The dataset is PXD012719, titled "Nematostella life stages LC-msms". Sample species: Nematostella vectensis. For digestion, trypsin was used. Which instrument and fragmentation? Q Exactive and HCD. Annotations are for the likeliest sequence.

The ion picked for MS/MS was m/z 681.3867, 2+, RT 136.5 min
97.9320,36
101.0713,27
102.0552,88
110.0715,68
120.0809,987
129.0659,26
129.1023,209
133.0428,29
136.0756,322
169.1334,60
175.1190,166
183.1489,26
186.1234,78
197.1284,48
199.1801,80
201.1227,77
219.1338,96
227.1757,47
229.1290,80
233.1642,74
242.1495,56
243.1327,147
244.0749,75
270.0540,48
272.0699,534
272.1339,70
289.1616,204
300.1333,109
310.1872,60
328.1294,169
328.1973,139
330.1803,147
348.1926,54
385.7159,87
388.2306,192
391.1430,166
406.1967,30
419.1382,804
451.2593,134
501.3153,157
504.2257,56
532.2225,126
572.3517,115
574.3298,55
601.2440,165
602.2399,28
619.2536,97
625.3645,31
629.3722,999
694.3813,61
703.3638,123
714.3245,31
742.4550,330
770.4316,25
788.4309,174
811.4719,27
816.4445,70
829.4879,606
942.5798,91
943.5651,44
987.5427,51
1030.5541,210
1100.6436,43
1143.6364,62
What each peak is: 136.0756 = imm Y, 1030.5541 = b9, 788.4309 = b7, 328.1973 = b3, 451.2593 = b8^2, 219.1338 = y2, 102.0552 = imm E, 385.7159 = b7-H2O^2, 229.1290 = b2, 201.1227 = y2-H2O, 1143.6364 = b10, 310.1872 = b3-H2O, 625.3645 = b6
Candidate peptides:
1. (carb)-GKVPVTYLELLS	medium
Measured neutral mass: 1360.759 Da